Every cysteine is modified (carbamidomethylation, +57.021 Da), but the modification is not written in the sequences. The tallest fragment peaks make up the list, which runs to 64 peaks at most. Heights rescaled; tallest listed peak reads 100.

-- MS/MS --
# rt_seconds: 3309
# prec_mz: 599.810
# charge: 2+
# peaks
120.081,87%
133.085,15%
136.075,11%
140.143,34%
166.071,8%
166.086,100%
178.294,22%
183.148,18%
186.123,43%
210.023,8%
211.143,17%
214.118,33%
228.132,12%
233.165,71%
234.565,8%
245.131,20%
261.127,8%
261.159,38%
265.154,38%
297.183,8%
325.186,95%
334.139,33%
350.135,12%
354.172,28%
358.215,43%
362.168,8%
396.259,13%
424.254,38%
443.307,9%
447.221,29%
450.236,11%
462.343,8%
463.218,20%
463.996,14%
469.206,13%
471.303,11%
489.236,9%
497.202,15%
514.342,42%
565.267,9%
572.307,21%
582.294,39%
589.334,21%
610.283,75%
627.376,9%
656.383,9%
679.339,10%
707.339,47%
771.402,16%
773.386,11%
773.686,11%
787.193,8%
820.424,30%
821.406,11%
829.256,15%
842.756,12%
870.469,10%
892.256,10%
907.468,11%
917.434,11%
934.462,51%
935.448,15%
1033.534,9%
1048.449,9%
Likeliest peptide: LFADYPINVF
Confidence: 0.99
Formula: C60H83N11O15; Calculated monoisotopic mass: 1197.6070 Da; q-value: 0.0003; Measured neutral mass: 1197.605 Da; Order not shown by the fragments: L1-F2, A3-D4
Assigned peaks: 120.08 = immonium F; 136.08 = immonium Y; 166.09 = y1; 183.15 = internal-PI-CO; 186.12 = internal-NV-CO; 211.14 = internal-PI; 214.12 = internal-NV; 228.13 = internal-IN; 233.17 = a2; 261.16 = b2; 265.15 = y2; 325.19 = internal-PIN; 334.14 = internal-FAD; 350.14 = internal-ADY; 362.17 = y3-NH3; 424.25 = internal-PINV; 447.22 = b4; 489.24 = internal-DYPI; 497.20 = internal-FADY; 572.31 = y5-NH3; 582.29 = a5; 589.33 = y5; 610.28 = b5; 679.34 = a6; 707.34 = b6; 820.42 = b7; 917.43 = b8-NH3; 934.46 = b8; 1033.53 = b9

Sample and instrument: enzyme=trypsin. Note that the data were acquired on LTQ Orbitrap Elite with HCD fragmentation.